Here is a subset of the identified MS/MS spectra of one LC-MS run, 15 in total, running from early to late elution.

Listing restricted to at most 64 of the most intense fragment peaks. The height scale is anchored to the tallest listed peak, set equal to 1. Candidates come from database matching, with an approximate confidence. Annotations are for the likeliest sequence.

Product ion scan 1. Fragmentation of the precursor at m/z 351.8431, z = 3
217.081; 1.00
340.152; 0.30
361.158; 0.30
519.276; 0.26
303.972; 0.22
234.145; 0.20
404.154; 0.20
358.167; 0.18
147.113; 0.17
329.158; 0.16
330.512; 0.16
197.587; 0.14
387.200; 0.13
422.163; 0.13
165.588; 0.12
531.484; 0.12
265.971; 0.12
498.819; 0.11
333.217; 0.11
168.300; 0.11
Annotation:
147.11	y1
234.15	y2
330.51	prec-CH4SO+++
333.22	y3
361.16	b6++
404.15	b3-H2O
422.16	b3
519.28	y5
Proposed peptides:
1) HM(ox)HIADVSK [0.99]

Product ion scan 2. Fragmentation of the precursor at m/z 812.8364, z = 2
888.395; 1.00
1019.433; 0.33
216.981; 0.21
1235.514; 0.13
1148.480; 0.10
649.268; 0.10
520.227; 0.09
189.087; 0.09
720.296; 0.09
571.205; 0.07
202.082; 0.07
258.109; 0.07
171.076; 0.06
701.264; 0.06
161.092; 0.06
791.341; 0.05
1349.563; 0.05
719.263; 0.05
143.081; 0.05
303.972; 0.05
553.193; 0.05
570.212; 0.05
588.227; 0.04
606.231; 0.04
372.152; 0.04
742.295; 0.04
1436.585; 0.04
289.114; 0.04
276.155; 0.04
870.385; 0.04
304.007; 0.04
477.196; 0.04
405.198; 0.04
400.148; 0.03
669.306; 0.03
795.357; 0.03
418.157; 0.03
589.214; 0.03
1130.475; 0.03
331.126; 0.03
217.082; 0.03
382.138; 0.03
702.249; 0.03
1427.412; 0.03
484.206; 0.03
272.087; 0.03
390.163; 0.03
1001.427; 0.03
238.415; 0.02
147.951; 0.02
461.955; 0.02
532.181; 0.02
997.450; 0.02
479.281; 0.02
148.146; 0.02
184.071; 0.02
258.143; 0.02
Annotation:
143.08	int AA
161.09	a2
171.08	b2-H2O
184.07	int SN-H2O
189.09	b2
202.08	int SN
217.08	int SE
258.11	b3-H2O
258.14	y2-H2O
276.16	y2
289.11	int SNS
331.13	int NSE
372.15	b4-H2O
390.16	b4
405.20	y3
418.16	int SNSE
477.20	b5
484.21	int PAAED
520.23	y4
588.23	b6-H2O
589.21	b6-NH3
606.23	b6
649.27	y5
719.26	b7-H2O
720.30	y6
791.34	y7
870.39	y8-H2O
888.40	y8
1001.43	y9-H2O
1019.43	y9
1130.48	y10-H2O
1148.48	y10
1235.51	y11
1349.56	y12
1436.59	y13
Proposed peptides:
1) STSNSEMPAAEDEEK [0.99]

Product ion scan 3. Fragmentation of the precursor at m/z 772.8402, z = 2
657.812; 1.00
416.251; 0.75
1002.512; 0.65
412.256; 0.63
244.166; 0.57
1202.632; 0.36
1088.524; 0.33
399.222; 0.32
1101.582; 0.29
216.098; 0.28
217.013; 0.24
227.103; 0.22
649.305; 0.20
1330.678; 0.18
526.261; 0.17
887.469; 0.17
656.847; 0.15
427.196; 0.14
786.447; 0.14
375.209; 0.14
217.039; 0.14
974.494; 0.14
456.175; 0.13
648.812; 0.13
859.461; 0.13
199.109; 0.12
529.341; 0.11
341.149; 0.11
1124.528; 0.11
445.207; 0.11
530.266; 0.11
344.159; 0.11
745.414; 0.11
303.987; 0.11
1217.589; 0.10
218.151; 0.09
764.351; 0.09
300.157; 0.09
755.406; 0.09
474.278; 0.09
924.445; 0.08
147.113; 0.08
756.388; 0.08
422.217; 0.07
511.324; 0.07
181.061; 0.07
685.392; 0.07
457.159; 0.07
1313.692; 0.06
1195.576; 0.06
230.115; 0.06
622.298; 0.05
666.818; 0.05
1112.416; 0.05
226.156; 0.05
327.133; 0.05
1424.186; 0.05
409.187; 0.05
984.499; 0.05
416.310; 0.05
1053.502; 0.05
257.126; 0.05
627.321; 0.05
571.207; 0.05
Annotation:
147.11	y1
218.15	y2
341.15	int PEN
399.22	y4-NH3
416.25	y4
456.18	int DPEN
457.16	b4
511.32	y5-H2O
529.34	y5
571.21	b5
648.81	y12-H2O++
649.31	y12-NH3++
657.81	y12++
745.41	y7
859.46	y8
974.49	y9
1088.52	y10
1112.42	b10-NH3
Proposed peptides:
1) DDPENDNSELPTAK [0.99]
Likely interfering peptide: SQQTVDTTSSVPAPK, 2+, precursor 773.39. Ions: b2 216.10, y2 244.17, b3 344.16, y4 412.26, b4 445.21, y7 685.39, y10 1002.51, y11 1101.58, y12 1202.63

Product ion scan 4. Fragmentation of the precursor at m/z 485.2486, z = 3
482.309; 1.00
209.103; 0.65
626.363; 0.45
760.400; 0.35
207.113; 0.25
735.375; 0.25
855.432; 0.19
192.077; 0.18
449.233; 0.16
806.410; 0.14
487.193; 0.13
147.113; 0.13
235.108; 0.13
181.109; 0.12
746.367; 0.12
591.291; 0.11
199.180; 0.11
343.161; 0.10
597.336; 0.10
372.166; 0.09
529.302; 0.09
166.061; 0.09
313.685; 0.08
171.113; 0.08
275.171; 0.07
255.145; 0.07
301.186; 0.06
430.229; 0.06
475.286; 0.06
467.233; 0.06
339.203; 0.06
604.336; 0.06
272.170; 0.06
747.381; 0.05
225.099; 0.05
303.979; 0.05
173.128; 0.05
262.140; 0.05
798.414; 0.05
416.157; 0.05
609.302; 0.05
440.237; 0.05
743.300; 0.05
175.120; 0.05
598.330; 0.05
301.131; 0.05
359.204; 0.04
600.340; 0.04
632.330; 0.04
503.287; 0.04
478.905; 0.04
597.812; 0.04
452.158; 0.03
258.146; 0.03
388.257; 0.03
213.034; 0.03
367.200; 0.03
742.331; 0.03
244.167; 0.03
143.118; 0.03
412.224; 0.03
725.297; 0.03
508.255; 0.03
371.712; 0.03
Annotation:
147.11	y1
225.10	b2
388.26	y3
467.23	b9-H2O++
503.29	y4
508.26	b5
591.29	b6-H2O
609.30	b6
632.33	y5
746.37	y6
Proposed peptides:
1) SHPSVTVNEDQIK [0.90]
Likely interfering peptide: IGGDPGLSPR, 2+, precursor 484.76. Ions: b2 171.11, y1 175.12, y2 272.17, b4 343.16, y3 359.20, y6 626.36, y8 798.41, y9 855.43

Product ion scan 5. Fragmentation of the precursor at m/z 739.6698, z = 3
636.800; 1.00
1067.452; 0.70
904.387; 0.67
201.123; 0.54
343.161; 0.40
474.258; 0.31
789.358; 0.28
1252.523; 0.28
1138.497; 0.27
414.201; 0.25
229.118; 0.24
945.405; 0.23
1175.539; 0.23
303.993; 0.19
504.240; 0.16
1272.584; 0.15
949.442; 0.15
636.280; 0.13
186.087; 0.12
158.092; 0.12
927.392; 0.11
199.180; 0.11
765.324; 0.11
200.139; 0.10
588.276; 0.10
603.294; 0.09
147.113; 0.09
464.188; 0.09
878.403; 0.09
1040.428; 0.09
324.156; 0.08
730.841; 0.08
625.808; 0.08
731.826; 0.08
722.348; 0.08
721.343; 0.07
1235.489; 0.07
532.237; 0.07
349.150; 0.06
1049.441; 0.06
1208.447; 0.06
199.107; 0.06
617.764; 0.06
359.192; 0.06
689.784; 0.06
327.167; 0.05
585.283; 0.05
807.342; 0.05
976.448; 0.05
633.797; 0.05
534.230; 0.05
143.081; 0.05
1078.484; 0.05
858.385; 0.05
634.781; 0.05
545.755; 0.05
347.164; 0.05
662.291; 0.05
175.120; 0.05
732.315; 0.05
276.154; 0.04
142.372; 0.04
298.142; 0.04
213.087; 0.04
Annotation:
147.11	y1
200.14	b2
324.16	int PPE
588.28	y11++
634.78	b12++
636.28	y6
636.80	y12++
730.84	y14++
765.32	y7
858.39	b8
878.40	y8
927.39	b9-H2O
945.41	b9
949.44	y9
1078.48	y10
1175.54	y11
1272.58	y12
Proposed peptides:
1) AKPDANC(cam)TSPPEALETSEGDK [0.99]

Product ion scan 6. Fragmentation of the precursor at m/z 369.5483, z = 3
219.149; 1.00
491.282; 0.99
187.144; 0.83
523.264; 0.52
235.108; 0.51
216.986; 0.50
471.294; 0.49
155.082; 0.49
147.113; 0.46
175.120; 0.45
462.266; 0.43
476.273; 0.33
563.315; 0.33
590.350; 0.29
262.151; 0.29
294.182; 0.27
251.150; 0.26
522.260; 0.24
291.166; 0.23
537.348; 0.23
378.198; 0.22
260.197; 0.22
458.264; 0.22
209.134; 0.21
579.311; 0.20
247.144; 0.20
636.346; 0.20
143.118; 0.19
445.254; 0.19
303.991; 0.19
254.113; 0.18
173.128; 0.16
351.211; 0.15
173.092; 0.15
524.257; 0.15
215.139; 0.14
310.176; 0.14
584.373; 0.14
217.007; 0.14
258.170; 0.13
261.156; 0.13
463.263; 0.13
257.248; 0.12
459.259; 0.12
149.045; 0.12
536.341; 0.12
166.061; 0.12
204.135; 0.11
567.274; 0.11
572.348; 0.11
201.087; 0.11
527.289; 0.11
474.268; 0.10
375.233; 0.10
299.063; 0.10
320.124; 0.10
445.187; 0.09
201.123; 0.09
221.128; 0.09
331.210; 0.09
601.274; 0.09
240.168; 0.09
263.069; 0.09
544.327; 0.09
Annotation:
175.12	y1
251.15	b2
262.15	y2
375.23	y3
445.25	b4
462.27	y4
544.33	b5
563.32	y5
Proposed peptides:
1) LHPPVTSISR [0.90]

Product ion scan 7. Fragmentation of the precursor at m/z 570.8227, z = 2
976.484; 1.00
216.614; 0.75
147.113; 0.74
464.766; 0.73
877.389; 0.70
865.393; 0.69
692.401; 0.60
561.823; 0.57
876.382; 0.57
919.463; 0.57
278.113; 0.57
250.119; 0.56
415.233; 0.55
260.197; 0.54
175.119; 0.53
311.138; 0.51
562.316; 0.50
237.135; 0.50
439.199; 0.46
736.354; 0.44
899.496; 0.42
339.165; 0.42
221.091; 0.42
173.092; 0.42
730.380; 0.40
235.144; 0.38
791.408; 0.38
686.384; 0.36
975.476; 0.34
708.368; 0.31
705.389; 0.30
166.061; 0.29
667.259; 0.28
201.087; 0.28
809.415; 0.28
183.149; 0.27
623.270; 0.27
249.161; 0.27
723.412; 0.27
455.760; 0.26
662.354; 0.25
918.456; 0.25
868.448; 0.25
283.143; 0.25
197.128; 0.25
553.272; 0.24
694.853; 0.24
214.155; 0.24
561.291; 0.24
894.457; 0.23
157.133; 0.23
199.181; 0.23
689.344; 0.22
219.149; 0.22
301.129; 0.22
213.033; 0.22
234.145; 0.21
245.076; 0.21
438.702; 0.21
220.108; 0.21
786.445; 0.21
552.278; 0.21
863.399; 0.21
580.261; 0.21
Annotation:
147.11	y1
214.16	a2
234.15	y2
339.17	b3-NH3
552.28	b5-NH3
561.82	prec-H2O++
562.32	prec-NH3++
686.38	y6
899.50	y8
Proposed peptides:
1) QLNVNPQISK [0.90]

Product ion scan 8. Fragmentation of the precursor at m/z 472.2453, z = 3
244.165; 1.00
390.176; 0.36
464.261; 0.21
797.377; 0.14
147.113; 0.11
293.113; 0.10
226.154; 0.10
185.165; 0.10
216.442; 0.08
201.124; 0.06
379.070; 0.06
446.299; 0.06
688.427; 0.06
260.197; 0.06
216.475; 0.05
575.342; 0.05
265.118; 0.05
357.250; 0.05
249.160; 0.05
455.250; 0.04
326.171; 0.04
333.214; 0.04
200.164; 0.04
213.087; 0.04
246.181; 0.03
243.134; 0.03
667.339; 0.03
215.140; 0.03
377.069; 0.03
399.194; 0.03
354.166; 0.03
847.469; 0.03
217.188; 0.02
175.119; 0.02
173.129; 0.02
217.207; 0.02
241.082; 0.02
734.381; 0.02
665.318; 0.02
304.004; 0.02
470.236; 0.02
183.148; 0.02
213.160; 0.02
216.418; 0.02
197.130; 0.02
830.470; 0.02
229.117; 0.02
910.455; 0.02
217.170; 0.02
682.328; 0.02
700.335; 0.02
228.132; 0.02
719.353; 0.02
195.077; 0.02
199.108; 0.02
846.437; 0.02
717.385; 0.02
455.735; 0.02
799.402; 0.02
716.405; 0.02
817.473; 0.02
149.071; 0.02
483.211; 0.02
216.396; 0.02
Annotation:
147.11	y1
185.17	a2
213.16	b2
399.19	y7++
455.74	y8++
470.24	y4
797.38	y7
910.46	y8
Proposed peptides:
1) VLYEIPTEHGEK [0.90]

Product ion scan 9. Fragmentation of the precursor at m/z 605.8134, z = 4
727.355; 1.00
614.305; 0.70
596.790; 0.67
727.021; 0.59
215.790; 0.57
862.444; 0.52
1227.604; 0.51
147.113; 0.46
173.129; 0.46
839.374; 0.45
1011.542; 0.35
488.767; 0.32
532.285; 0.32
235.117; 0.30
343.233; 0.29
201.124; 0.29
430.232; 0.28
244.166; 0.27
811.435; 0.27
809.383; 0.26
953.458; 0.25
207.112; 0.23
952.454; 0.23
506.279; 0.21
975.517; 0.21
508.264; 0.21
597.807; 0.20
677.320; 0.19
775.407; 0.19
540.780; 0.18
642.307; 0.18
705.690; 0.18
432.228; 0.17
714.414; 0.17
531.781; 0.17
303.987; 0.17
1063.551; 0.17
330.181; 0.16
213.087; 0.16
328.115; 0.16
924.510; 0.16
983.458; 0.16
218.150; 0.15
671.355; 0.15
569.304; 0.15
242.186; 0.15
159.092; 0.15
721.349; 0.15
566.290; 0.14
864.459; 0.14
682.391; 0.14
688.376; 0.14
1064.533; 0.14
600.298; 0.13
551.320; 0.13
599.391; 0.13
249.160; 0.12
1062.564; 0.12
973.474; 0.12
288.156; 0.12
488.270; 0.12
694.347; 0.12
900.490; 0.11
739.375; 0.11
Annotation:
147.11	y1
159.09	immonium W
242.19	b2
328.12	int PDD
343.23	y3
508.26	y8++
540.78	b9++
599.39	y5
614.31	y10++
714.41	y6
727.02	y18+++
727.36	y18+++ iso1
900.49	y7
1227.60	y10
Proposed peptides:
1) IKPHLM(ox)SQELPDDWDKQPVK [0.90]
Likely interfering peptide: FSISSHYQLK, 2+, precursor 605.32. Ions: y4 551.32, y5 688.38, y6 775.41, y7 862.44, y9 1062.56

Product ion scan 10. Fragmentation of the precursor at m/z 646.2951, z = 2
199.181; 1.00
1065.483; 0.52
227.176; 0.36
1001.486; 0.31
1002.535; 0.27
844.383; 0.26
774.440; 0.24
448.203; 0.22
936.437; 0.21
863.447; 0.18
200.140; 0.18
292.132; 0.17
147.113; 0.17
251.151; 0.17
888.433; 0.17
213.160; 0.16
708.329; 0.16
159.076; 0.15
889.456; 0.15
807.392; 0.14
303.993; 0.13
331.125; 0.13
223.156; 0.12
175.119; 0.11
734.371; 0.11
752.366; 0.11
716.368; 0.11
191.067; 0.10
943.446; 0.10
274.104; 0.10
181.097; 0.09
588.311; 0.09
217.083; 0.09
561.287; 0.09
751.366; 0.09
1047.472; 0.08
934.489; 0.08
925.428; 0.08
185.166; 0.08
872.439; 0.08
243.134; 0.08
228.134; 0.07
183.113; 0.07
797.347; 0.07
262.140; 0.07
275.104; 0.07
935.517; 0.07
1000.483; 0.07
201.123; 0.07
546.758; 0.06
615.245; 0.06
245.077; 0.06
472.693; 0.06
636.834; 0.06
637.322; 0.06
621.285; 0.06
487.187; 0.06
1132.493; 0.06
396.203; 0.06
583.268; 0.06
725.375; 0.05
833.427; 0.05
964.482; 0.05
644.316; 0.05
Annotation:
191.07	y2
223.16	a2
251.15	b2
274.10	y3-H2O
331.13	y4-H2O
396.20	b3-H2O
448.20	y5
844.38	b7
925.43	b8-H2O
943.45	b8
1000.48	b9
Proposed peptides:
1) HIYSLDDVGTGD [0.90]
Likely interfering peptide: LIEEVM(ox)IGEDK, 2+, precursor 646.33. Ions: y1 147.11, b2 227.18, y2 262.14, y5 561.29, y7 807.39, y8 936.44, y9 1065.48

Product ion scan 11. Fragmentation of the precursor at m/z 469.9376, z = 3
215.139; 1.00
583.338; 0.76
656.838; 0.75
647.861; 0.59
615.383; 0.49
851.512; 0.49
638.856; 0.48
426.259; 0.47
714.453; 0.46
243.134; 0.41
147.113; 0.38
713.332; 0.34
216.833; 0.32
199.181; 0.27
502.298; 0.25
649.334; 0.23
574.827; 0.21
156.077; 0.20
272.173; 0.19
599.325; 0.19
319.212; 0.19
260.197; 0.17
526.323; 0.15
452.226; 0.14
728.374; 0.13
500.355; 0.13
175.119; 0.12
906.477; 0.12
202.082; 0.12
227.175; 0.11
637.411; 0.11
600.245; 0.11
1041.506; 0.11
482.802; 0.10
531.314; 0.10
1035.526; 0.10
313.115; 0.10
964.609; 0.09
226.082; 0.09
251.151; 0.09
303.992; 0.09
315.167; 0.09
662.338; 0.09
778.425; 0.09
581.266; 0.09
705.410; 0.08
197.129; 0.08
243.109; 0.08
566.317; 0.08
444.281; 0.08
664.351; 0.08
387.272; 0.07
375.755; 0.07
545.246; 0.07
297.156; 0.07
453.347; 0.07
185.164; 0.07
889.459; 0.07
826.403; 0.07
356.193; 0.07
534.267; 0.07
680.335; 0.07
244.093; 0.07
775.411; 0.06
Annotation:
147.11	y1
202.08	int NS
215.14	a2
226.08	int EN-H2O
243.11	int NQ
243.13	b2
244.09	int EN
251.15	int LH
260.20	y2
297.16	int NSL-H2O
315.17	int NSL
356.19	int LNQ
426.26	y7++
452.23	int NSLH
482.80	y8++
502.30	y4
526.32	y9++
574.83	y10-NH3++
583.34	y10++
615.38	y5
638.86	y11-H2O++
647.86	y11++
714.45	y6
775.41	b7-H2O
851.51	y7
Proposed peptides:
1) LENSLHVLNQIK [0.99]

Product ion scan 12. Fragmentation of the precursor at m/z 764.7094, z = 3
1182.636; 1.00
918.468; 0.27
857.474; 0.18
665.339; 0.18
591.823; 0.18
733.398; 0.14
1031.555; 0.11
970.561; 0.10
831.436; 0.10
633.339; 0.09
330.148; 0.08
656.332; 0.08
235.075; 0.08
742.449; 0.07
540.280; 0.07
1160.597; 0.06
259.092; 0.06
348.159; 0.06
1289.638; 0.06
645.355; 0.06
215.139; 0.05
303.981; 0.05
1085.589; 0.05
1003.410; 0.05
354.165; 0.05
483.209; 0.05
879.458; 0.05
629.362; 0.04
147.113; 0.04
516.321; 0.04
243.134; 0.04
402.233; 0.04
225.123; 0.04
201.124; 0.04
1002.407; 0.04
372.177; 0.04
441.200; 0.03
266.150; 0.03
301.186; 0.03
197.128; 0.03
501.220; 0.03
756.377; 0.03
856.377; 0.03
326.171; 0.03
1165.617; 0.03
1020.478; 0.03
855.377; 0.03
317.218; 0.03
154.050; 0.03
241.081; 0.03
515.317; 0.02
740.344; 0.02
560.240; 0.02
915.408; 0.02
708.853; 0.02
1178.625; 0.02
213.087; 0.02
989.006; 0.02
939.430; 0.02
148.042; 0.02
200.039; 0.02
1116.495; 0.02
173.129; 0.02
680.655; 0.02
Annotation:
147.11	y1
540.28	b5
740.34	y6
855.38	y7
856.38	y7 iso1
879.46	b8
1002.41	y8
1003.41	y8 iso1
1031.56	b10-H2O
1160.60	b11-NH3
Proposed peptides:
1) TTTHVPLELGQIM(ox)DSETFEK [0.90]

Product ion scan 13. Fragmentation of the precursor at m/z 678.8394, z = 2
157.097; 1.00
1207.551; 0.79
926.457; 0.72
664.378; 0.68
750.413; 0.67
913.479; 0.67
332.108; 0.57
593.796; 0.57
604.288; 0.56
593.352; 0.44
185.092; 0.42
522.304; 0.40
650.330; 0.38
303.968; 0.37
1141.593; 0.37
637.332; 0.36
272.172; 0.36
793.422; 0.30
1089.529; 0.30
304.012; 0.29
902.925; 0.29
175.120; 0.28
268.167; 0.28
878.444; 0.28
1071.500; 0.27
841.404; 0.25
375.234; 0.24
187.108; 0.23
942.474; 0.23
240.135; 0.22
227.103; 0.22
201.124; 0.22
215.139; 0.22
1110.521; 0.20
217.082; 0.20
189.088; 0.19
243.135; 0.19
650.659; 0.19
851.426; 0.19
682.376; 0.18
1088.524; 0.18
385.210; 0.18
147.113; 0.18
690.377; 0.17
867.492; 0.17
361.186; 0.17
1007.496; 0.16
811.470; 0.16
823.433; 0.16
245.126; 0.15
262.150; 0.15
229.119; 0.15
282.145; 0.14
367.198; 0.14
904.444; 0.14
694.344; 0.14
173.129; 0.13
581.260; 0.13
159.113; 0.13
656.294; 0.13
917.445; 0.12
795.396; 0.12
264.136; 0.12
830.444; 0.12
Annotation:
147.11	y1
159.11	a2
187.11	b2
268.17	b3-H2O
581.26	y5
694.34	y6
841.40	y7
942.47	y8
1071.50	y9
Proposed peptides:
1) VSVETFLEASM(ox)K [0.90]
Likely interfering peptide: SEDLYLYLGER, 2+, precursor 679.33. Ions: y1 175.12, b2 217.08, b3 332.11, y5 637.33, y6 750.41, y7 913.48, y9 1141.59

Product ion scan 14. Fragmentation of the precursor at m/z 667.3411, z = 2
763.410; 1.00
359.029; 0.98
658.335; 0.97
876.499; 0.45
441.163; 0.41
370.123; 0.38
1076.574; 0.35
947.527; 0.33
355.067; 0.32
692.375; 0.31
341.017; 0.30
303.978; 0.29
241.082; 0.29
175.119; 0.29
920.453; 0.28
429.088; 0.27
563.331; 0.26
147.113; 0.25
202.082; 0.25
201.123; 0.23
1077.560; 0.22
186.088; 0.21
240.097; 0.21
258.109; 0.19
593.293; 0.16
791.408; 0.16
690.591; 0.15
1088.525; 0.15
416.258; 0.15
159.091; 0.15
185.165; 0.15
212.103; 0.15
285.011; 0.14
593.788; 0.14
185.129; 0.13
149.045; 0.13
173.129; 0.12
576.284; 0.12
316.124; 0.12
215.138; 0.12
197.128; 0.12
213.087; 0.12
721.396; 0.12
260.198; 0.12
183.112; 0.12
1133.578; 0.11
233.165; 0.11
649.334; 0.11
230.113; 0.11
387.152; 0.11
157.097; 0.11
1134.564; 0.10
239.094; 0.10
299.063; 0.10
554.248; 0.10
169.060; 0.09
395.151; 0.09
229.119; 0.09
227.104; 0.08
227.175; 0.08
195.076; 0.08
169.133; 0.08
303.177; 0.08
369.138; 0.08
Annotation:
175.12	y1
185.13	int AL
230.11	a2
240.10	b2-H2O
241.08	b2-NH3
258.11	b2
303.18	y2
369.14	b3-H2O
370.12	b3-NH3
387.15	b3
416.26	y3
441.16	b4-NH3
554.25	b5-NH3
563.33	y4
658.34	prec-H2O++
692.38	y5
763.41	y6
876.50	y7
947.53	y8
1076.57	y9
Proposed peptides:
1) QEEALAEFLQR [0.99]

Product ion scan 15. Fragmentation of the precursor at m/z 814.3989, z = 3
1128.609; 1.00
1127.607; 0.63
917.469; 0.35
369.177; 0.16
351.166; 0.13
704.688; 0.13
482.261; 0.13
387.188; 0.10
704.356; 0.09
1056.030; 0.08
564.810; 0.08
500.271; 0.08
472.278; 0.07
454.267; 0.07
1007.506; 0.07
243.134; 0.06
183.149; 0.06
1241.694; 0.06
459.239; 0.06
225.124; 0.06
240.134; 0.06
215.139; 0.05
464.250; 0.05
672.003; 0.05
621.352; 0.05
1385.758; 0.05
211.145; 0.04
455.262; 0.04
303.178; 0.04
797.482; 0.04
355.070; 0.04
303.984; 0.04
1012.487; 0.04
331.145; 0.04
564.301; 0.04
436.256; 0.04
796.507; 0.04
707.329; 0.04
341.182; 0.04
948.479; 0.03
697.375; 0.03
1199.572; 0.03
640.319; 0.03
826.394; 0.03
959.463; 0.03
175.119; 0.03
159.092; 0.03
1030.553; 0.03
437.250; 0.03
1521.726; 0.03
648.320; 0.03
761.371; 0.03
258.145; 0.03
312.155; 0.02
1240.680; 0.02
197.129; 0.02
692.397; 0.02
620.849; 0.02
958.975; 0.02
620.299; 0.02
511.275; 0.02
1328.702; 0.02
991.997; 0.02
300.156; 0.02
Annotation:
159.09	immonium W
175.12	y1
303.18	y3
331.15	b3
511.28	y5
640.32	y6
648.32	y11++
704.36	y19+++
704.69	y19+++ iso1
761.37	y13++
826.39	y7
958.98	y17++
1007.51	y18++
1012.49	y8
1056.03	y19++
1521.73	y13
Proposed peptides:
1) VAC(cam)PPPQGLPEPSVWWEHAGAR [0.90]
Likely interfering peptide: ELGSLPLPLSTSEQR, 2+, precursor 813.94. Ions: b2 243.13, b3 300.16, b4 387.19, b5 500.27, y5 620.30, y8 917.47, y9 1030.55, y10 1127.61

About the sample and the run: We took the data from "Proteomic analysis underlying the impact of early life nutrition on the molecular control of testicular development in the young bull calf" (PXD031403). Sample species: Bos taurus. Conditions of this sample: material: testes parenchyma. Protein digestion was performed with trypsin. Data were collected with HCD fragmentation on Q Exactive.